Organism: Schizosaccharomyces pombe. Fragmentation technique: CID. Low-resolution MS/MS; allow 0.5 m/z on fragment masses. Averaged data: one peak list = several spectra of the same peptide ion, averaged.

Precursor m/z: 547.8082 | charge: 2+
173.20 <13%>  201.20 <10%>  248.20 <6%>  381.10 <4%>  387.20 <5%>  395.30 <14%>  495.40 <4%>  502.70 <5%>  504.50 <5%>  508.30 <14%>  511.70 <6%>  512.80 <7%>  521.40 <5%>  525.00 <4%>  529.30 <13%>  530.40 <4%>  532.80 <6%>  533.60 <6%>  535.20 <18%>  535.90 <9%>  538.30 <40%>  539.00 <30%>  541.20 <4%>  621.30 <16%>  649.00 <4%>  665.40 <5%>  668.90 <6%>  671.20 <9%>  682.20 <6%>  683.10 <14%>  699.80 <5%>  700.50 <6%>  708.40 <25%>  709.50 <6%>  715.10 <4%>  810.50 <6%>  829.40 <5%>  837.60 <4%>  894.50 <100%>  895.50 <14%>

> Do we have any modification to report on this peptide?
No, there is none to report.

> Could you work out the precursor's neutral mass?
1093.602 Da. Working: subtract the proton mass 1.00728 from the m/z, then multiply by 2.

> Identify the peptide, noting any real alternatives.
- SLGESLLFTK	99%

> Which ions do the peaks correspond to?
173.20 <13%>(a2)  201.20 <10%>(b2)  248.20 <6%>(y2)  381.10 <4%>(unassigned)  387.20 <5%>(b4)  395.30 <14%>(y3)  495.40 <4%>(unassigned)  502.70 <5%>(unassigned)  504.50 <5%>(y9 2+)  508.30 <14%>(y4)  511.70 <6%>(unassigned)  512.80 <7%>(unassigned)  521.40 <5%>(unassigned)  525.00 <4%>(unassigned)  529.30 <13%>(unassigned)  530.40 <4%>(unassigned)  532.80 <6%>(unassigned)  533.60 <6%>(unassigned)  535.20 <18%>(unassigned)  535.90 <9%>(unassigned)  538.30 <40%>(unassigned)  539.00 <30%>(parent-H2O 2+)  541.20 <4%>(unassigned)  621.30 <16%>(y5)  649.00 <4%>(unassigned)  665.40 <5%>(unassigned)  668.90 <6%>(unassigned)  671.20 <9%>(unassigned)  682.20 <6%>(unassigned)  683.10 <14%>(unassigned)  699.80 <5%>(unassigned)  700.50 <6%>(b7)  708.40 <25%>(y6)  709.50 <6%>(y6 iso1)  715.10 <4%>(unassigned)  810.50 <6%>(unassigned)  829.40 <5%>(b8-H2O)  837.60 <4%>(y7)  894.50 <100%>(y8)  895.50 <14%>(y8 iso1)

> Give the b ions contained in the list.
b2, b4 and b7.

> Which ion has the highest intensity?
m/z 894.50 is identified as y8, representing the last 8 residues (GESLLFTK), charge 1+.

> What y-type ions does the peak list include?
y2, y3, y4, y5, y6, y7, y8 and y9.

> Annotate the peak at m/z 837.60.
Assignment for m/z 837.60: y7, i.e. the last 7 residues (ESLLFTK), charge 1+.